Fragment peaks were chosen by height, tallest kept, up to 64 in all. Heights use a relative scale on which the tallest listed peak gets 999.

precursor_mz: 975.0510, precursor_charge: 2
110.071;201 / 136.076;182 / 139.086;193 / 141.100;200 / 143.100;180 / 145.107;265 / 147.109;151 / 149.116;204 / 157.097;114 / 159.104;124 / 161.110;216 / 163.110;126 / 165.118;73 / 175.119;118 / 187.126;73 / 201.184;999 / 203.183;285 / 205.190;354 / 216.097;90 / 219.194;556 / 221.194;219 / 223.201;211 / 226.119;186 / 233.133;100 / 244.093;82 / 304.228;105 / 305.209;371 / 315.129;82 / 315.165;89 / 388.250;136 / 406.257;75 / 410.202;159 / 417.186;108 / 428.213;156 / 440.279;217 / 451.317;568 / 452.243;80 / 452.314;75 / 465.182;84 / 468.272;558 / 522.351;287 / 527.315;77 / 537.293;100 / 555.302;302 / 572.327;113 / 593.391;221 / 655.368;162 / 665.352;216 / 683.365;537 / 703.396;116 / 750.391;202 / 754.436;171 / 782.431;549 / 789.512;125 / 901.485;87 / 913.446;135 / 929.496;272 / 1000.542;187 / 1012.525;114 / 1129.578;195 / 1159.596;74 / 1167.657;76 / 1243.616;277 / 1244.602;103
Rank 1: [iTRAQ8plex]-YSQVFAQ[Deamidated]NIAAK[iTRAQ8plex]
How sure: almost certain, 98%
Modified residues: an iTRAQ 8-plex tag on the N-terminus, deamidation on Q7 and an iTRAQ 8-plex tag on K12
Error: -0.3 ppm
Backbone bonds with an ion: 11 of 11
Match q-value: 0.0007
From protein: 40S ribosomal protein S18 (PHATRDRAFT_30486, B7GB86)
Protein positions: 97-108
Organism: Phaeodactylum tricornutum
Residues the ladder does not order: none
Explained peaks: 136.076 is imm. Y, 305.209 is whole tag, 315.129 is internal AQ[Deamidated]N, 315.165 is internal SQV, 428.213 is internal AQ[Deamidated]NI, 440.279 is a1, 451.317 is y1, 468.272 is b1, 522.351 is y2, 527.315 is a2, 537.293 is b2-H2O, 555.302 is b2, 593.391 is y3, 655.368 is a3, 665.352 is b3-H2O, 683.365 is b3, 754.436 is a4, 782.431 is b4, 929.496 is b5, 1000.542 is b6, 1129.578 is b7, 1167.657 is y8, 1243.616 is b8

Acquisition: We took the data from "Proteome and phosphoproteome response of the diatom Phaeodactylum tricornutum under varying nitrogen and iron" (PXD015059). Source organism: Phaeodactylum tricornutum. The digestion used trypsin. The instrument was LTQ Orbitrap Velos.